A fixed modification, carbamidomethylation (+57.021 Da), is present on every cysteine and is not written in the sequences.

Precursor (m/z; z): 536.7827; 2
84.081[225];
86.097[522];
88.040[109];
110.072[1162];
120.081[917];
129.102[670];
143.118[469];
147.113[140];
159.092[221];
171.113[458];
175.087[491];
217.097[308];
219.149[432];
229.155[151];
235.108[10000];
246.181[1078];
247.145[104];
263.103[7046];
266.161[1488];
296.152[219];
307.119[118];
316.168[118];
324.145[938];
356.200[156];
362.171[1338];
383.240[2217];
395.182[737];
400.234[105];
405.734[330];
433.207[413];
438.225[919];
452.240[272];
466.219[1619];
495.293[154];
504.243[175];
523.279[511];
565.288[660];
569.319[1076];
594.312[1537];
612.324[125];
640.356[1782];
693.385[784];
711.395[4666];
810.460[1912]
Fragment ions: 246.181 = y2+, 383.240 = y3+, 569.319 = y4+, 640.356 = y5+, 711.395 = y6+, 356.200 = y6++, 810.460 = y7+, 405.734 = y7++, 263.103 = b2+, 362.171 = b3+, 433.207 = b4+, 504.243 = b5+, 229.155 = y2-NH3+, 88.040 = a1+, 235.108 = a2+, 143.118 = int. VA-CO, 171.113 = int. VA, 219.149 = int. FV-CO, 247.145 = int. FV, 266.161 = int. HK, 296.152 = int. WH-CO, 324.145 = int. WH, 395.182 = int. AWH, 452.240 = int. WHK, 466.219 = int. AAWH, 523.279 = int. AWHK, 84.081 = immonium K-NH3, 110.072 = immonium H, 120.081 = immonium F, 159.092 = immonium W
Putative IDs: {"DFVAAWHKV": "99%"}
Monoisotopic mass: 1071.5502 Da; Share of listed intensity explained: 86%; Bonds covered: 6 of 8; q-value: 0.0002; Organism: Sordaria macrospora; Precursor neutral mass: 1071.551 Da; Cleavage: one end was not made by the enzyme

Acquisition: The sample was sourced from Sordaria macrospora. Conditions of this sample: strain: R19027 (wild type); genotype: wild type; genome: PRJNA391581; material: mycelium; time: 7 days; medium: BMM liquid medium; method: trypsin digestion, pH 8. Cleavage enzyme: trypsin.